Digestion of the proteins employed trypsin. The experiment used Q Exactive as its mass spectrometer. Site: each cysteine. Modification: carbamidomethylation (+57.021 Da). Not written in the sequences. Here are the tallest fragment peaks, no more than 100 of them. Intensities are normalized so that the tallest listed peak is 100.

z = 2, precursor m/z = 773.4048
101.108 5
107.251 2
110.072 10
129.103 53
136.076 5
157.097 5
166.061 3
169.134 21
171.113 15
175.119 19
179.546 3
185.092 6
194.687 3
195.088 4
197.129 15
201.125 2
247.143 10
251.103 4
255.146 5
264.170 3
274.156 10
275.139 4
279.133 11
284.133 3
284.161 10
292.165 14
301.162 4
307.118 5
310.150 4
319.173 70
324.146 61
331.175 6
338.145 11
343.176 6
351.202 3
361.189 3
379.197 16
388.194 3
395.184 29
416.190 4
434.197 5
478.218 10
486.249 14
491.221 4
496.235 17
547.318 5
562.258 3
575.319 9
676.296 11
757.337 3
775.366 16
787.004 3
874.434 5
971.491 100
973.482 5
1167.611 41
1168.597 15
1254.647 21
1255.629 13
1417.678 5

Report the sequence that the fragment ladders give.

At charge 2+, a precursor m/z of 773.4048 gives a neutral mass of 1544.795 Da.

y ions read from the C-terminal end; the starting point is water plus a proton (19.018):
y1 175.119: +156.101 = R
y3 319.173: +144.054 = a gap that may be G + S (this step gives no order)
y4 434.197: +115.024 = possibly D
y5 491.221: +57.024 = G
y6 562.258: +71.037 = A
y7 676.296: +114.038 = N
y8 775.366: +99.070 = V
y9 874.434: +99.068 = V
y10 971.491: +97.057 = P
y12 1167.611: +196.120 = a gap that may be P + V (this step gives no order)
y13 1254.647: +87.036 = S
Going from the last y ion to the whole peptide (MH+): 291.16 = a gap that may be K + Y (this step gives no order)

The b series is read from the N-terminus and starts from a proton (1.007):
b2 292.165: +291.158 = a gap that may be K + Y (this step gives no order)
b3 379.197: +87.032 = S
b5 575.319: +196.122 = a gap that may be P + V (this step gives no order)

Sequence with mass gaps: [gap 291.158]S[gap 196.122]PVVNAG[gap 115.024][gap 144.054]R.

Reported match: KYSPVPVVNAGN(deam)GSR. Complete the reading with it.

291.158 = KY (calculated 291.158)
196.122 = PV (calculated 196.121)
115.024 = N(deam) (calculated 115.027)
144.054 = GS (calculated 144.053)
Whole peptide: calculated 1544.795 Da, measured 1544.795.

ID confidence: 99%
Ions assigned: 101.108 is a1, 136.076 is immonium Y, 157.097 is SP-CO internal, 169.134 is PV-CO internal, 175.119 is y1, 185.092 is SP internal, 197.129 is PV internal, 251.103 is YS internal, 264.170 is a2, 274.156 is b2-H2O, 275.139 is b2-NH3, 284.161 is SPV internal, 292.165 is b2, 301.162 is y3-H2O, 319.173 is y3, 351.202 is a3, 361.189 is b3-H2O, 379.197 is b3, 416.190 is y4-H2O, 434.197 is y4, 486.249 is y10(2+), 491.221 is y5, 562.258 is y6, 575.319 is b5, 676.296 is y7, 775.366 is y8, 874.434 is y9, 971.491 is y10, 1167.611 is y12, 1254.647 is y13